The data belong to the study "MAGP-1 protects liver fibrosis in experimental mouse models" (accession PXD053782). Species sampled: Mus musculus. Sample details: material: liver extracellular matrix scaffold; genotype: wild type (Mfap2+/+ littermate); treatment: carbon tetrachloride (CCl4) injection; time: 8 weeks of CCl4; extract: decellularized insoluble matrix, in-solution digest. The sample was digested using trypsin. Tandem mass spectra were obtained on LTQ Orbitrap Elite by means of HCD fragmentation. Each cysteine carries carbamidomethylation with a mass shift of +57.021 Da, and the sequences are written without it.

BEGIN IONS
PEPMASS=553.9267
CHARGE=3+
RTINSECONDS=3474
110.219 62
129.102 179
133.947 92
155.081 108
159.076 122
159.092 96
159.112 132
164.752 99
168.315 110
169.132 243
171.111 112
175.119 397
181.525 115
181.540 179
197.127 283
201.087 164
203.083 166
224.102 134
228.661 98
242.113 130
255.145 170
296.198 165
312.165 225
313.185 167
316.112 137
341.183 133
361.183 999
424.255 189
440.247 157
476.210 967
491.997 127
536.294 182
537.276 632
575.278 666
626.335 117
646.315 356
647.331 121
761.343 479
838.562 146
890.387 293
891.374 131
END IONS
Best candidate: GSPVVQMAEDAVDGER
Chance of being right: 99%
Modified residues: none | Elemental formula: C67H110N20O27S | Calculated monoisotopic mass: 1658.7570 Da | Precursor mass error: +0.8 ppm | Share of listed intensity explained: 67% | Bond coverage: 10 of 15 | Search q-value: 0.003 | Protein: Complement C3 (C3, P01027) | Position in protein: 984-999 | Specificity: one end was not made by the enzyme | Order not fixed by the main ion series: G1-P3, Q6-A8, G14-E15
Ions assigned: int PV-CO (169.13) | int AV (171.11) | y1 (175.12) | int PV (197.13) | int AE (201.09) | int MA (203.08) | b3-H2O (224.10) | b3 (242.11) | int PVV (296.20) | a4 (313.19) | int AED (316.11) | b4 (341.18) | y3 (361.18) | int PVVQ (424.26) | b5 (440.25) | y4 (476.21) | y5 (575.28) | int PVVQMA (626.34) | y6 (646.32) | y7 (761.34) | y8 (890.39)